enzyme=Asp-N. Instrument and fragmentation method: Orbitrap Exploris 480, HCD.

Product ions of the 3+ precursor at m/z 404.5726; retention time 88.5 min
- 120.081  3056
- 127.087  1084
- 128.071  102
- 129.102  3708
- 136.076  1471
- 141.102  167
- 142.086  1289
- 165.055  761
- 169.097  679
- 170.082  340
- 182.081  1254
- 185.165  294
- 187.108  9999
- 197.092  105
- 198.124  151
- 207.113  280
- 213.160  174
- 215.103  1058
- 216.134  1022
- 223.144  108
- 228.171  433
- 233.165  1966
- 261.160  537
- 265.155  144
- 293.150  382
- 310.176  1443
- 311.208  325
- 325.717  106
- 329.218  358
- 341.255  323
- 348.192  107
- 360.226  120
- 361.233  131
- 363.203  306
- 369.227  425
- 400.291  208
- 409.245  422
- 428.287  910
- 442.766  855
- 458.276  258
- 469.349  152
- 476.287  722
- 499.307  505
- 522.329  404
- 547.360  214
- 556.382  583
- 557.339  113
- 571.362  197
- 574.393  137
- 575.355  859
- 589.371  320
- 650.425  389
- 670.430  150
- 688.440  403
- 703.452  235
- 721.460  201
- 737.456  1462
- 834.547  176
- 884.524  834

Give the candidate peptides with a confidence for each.
DVLFSKLVKY - 99%

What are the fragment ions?
182.081 y1; 310.176 y2; 409.245 y3; 522.329 y4; 650.425 y5; 325.717 y5++; 737.456 y6; 884.524 y7; 442.766 y7++; 499.307 y8++; 215.103 b2; 293.150 y2-NH3; 360.226 y6-H2O++; 197.092 b2-H2O; 187.108 a2; 185.165 internal VL-CO; 198.124 internal SK-H2O; 213.160 internal VL; 216.134 internal SK; 228.171 internal VK; 233.165 internal LF-CO; 261.160 internal LF; 311.208 internal SKL-H2O; 329.218 internal SKL; 341.255 internal KLV; 348.192 internal LFS; 363.203 internal FSK; 428.287 internal SKLV; 469.349 internal KLVK; 476.287 internal LFSK; 120.081 immonium F; 136.076 immonium Y

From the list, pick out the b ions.
b2.

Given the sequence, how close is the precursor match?
The theoretical value, m/z 404.5727, yields a relative error of -0.2 ppm.

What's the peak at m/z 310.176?
The ion observed at m/z 310.176 is y2. It represents the last 2 residues (KY), charge 1+.